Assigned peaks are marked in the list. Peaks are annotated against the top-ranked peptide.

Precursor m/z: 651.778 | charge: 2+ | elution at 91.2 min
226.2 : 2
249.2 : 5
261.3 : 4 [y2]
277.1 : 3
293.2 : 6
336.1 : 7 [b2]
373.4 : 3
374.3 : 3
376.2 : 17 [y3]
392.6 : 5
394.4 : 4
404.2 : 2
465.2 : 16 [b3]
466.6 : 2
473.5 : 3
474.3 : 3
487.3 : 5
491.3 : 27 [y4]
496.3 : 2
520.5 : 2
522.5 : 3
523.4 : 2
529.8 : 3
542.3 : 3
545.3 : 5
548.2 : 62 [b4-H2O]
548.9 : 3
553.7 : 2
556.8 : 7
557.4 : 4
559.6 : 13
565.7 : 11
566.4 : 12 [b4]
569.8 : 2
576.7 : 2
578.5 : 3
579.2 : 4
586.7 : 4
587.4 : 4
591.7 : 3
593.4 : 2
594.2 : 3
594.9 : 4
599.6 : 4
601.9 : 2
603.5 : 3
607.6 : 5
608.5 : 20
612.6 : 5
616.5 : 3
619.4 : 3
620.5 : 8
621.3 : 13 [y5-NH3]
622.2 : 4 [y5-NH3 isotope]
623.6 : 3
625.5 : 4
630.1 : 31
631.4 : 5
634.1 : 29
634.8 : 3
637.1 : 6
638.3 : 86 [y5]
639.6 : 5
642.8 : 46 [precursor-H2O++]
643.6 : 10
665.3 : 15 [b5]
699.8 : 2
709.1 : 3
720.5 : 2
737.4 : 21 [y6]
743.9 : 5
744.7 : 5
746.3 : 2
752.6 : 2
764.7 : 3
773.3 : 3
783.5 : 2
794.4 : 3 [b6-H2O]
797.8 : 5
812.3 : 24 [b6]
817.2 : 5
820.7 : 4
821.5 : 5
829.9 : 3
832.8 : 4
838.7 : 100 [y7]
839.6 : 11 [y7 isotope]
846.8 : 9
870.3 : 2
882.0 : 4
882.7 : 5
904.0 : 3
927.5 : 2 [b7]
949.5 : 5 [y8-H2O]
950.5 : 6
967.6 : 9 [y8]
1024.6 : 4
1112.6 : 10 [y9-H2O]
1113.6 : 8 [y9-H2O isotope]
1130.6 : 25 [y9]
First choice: [+43.0058]-EYETVFDDNK - highly likely, 90%
Calculated mass: 1301.5412 Da
Cleavages seen: 8 of 9
Protein match: Aconitate hydratase A (citB, P09339)
Organism: Bacillus subtilis
Residues whose order the peaks leave open: N9-K10

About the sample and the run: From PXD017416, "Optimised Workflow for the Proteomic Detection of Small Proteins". Organism(s): Bacillus subtilis subsp. subtilis str. 168. Conditions of this sample: strain: 168 trp+; material: cells; extract: Lys-C digest; method: LTQ Orbitrap Elite, CID. Ions fragmented via CID. Fragment tolerance: 0.5 m/z.